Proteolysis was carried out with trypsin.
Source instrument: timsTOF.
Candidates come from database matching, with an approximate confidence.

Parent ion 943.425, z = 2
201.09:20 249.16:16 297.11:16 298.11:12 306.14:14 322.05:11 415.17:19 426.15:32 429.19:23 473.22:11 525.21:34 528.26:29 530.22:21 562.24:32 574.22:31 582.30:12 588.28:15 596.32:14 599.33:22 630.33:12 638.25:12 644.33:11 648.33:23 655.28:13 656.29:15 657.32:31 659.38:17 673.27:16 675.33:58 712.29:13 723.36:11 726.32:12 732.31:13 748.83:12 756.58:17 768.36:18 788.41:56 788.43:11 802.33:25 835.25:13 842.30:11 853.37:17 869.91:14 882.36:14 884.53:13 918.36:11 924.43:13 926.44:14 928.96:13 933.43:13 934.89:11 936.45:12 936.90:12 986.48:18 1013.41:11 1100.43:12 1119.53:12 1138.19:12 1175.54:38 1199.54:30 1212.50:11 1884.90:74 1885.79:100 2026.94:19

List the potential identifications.
EVIDAFISENGWVEDY
Chance of being right: 0.99

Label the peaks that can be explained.
675.33	b6
788.41	b7
1175.54	b11
525.21	y4
426.15	y3
657.32	b6-H2O
528.26	b5
530.22	internal WVED
986.48	b9-H2O
297.11	y2
882.36	y7

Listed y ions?
y2, y3, y4 and y7.